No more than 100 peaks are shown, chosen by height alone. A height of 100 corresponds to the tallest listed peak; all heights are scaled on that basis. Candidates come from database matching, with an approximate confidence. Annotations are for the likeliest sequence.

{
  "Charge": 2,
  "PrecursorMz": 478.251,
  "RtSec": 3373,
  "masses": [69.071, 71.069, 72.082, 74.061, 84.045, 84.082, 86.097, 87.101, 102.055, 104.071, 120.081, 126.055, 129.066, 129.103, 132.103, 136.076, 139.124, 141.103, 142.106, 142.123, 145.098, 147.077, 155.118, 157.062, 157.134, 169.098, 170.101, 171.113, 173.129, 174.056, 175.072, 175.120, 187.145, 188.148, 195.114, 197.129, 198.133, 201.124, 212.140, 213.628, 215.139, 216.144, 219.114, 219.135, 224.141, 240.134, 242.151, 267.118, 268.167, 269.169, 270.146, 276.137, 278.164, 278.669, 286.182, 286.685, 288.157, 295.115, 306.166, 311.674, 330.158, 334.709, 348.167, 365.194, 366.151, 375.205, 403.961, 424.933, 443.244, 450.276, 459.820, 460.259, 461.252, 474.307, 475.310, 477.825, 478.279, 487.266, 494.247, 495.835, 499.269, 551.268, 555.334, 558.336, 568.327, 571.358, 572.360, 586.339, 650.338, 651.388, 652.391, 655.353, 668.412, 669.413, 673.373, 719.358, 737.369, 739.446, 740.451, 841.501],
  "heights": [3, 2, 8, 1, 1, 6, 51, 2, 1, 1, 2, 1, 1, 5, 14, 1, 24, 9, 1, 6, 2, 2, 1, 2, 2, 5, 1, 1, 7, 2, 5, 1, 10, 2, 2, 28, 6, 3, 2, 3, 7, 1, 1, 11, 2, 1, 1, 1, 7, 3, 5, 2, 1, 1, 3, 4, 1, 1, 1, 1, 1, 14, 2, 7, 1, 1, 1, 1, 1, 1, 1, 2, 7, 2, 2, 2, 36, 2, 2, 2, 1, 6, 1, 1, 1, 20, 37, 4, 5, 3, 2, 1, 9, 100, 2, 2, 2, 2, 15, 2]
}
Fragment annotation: 72.082 Imm-V, 84.082 Imm-K-NH3, 86.097 Imm-L/I, 87.101 Imm-L/I isotope, 120.081 Imm-F, 132.103 y1+, 201.124 y2-H2O+, 212.140 b2-CH4SO+, 219.135 y2+, 276.137 b2+, 288.157 y3-H2O+, 306.166 y3+, 366.151 int(M[+15.9949]FA), 375.205 int(FAGV), 487.266 b5-CH4SO+, 494.247 b4+, 551.268 b5+, 586.339 b6-CH4SO+, 650.338 b6+, 673.373 b7-CH4SO+, 719.358 b7-H2O+, 737.369 b7+
Best hit: KM[+15.9949]FAGVSSI
Chance of being right: 99%
Competing matches: none in contention
PTMs: oxidation on M2
Elemental formula: C42H70N10O13S
Calculated mass: 954.4845 Da
Matched intensity: 22%
Bond coverage: 6 of 8
Source protein: Cytoplasmic dynein 1 heavy chain 1 (DYNC1H1, Q14204)
Residues the ladder does not order: K1-M2, F3-A4

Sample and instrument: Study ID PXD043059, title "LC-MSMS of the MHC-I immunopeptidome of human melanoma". Source species: Homo sapiens. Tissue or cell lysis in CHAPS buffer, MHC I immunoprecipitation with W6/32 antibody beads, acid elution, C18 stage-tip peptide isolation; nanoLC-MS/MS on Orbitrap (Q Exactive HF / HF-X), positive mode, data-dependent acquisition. Sample conditions: extract: MHC class I immunoprecipitated peptides. The analysis was done without digesting the sample with a protease.